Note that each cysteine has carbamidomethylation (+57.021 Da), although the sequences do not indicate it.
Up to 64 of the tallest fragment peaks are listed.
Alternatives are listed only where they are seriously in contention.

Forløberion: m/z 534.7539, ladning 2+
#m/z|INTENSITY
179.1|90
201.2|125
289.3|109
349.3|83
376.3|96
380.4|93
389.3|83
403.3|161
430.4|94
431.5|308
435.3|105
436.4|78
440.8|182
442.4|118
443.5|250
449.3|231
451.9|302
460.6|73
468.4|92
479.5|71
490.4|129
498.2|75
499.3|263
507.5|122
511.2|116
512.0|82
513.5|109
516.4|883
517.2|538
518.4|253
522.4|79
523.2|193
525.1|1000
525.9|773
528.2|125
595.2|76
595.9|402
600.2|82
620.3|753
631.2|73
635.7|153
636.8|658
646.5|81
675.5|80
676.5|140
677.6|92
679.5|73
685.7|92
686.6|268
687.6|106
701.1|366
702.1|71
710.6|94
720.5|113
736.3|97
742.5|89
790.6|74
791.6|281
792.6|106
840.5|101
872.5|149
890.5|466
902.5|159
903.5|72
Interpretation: IYTAPSSAVC
Probability: 0.99
Other contenders: none
Precursor error: -2.3 ppm; Share of listed intensity explained: 18%; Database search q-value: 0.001; Organism: Homo sapiens; Precursor neutral mass: 1067.493 Da; Cleavage: one end was not made by the enzyme
Fragment annotation: 179.1 [y1] | 349.3 [y3] | 449.3 [b4] | 523.2 [y5] | 620.3 [y6] | 720.5 [b7] | 791.6 [b8] | 872.5 [b9-H2O] | 890.5 [b9]

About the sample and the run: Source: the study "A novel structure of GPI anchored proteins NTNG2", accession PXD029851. The sample originates from Homo sapiens. Recorded for this sample: strain: Expi293F; material: purified protein from PI-PLC-released cell supernatant; genotype: transient expression of HA-NTNG2; extract: HA affinity purification, in-gel chymotrypsin digest. The protease used was chymotrypsin. The spectra were recorded on LTQ Orbitrap Velos. Fragment tolerance: 0.5 m/z.